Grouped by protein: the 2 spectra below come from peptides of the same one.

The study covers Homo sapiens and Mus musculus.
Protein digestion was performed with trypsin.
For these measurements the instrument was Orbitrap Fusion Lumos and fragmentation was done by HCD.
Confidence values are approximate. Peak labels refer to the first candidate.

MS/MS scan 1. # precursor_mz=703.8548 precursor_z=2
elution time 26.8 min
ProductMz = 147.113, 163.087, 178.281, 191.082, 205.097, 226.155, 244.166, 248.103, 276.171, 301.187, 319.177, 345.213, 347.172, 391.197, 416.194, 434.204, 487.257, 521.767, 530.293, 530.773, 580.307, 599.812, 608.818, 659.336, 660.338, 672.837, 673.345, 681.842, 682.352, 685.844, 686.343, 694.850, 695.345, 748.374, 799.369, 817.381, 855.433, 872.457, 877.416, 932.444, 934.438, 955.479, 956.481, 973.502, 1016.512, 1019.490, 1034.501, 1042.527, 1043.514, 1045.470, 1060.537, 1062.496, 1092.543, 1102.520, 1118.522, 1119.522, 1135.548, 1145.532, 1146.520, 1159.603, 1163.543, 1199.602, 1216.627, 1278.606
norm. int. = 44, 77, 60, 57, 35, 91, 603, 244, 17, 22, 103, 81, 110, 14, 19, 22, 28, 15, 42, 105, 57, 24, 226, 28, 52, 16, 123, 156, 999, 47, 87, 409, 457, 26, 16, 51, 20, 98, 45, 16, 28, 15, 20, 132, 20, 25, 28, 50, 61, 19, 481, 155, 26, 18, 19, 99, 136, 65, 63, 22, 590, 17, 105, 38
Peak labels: y1 147.113; y2 244.166; y3 345.213; y5 530.293; y6 659.336; y8 872.457; y9 973.502; y9 2+ 487.257; y10 1060.537; y10 2+ 530.773; y11 1159.603; y11 2+ 580.307; y12 1216.627; y12 2+ 608.818; b1 191.082; b2 248.103; b3 347.172; b4 434.204; b7 748.374; b8 877.416; b9 934.438; b10 1062.496; b11 1163.543; y2-H2O 226.155; y8-NH3 855.433; y9-NH3 956.481; y10-H2O 1042.527; y10-NH3 1043.514; y10-H2O 2+ 521.767; y12-NH3 1199.602; y12-H2O 2+ 599.812; b4-H2O 416.194; b10-NH3 1045.470; b11-H2O 1145.532; b11-NH3 1146.520; a1 163.087; a3 319.177; a10 1034.501; a11 1135.548; prec-H2O 2+ 694.850; prec-NH3 2+ 695.345
ID: (+43.01)-FGVSTGREGQTPK
Match probability: 85%

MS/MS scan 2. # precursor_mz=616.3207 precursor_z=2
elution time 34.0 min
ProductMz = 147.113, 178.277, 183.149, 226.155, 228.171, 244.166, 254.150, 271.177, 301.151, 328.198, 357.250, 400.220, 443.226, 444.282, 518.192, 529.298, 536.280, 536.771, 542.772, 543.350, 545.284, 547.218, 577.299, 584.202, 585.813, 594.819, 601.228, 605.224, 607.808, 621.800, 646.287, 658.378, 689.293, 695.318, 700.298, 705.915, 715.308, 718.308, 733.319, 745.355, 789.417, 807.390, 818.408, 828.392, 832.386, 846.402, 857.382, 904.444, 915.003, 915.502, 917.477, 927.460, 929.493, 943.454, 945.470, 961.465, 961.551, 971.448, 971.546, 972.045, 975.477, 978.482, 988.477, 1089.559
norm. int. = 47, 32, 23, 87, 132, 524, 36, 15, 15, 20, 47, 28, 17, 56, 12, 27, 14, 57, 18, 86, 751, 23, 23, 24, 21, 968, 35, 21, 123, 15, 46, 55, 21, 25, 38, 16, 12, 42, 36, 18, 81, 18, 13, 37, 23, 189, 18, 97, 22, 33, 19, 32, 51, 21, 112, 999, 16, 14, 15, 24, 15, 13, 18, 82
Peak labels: y1 147.113; y2 244.166; y3 357.250; y4 444.282; y5 543.350; y6 658.378; y7 789.417; y8 904.444; y9 961.465; y10 1089.559; y10 2+ 545.284; b2 271.177; b3 328.198; b4 443.226; b6 689.293; b9 988.477; y2-H2O 226.155; y9-H2O 943.454; y10-H2O 2+ 536.280; y10-NH3 2+ 536.771; b2-NH3 254.150; b8-H2O 857.382; b9-NH3 971.448; prec-NH3 2+ 607.808; int KGD 301.151
ID: (+43.01)-VKGDMDVSLPK
Match probability: 85%

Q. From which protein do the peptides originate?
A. Neuroblast differentiation-associated protein AHNAK (AHNAK, Q09666, Homo sapiens).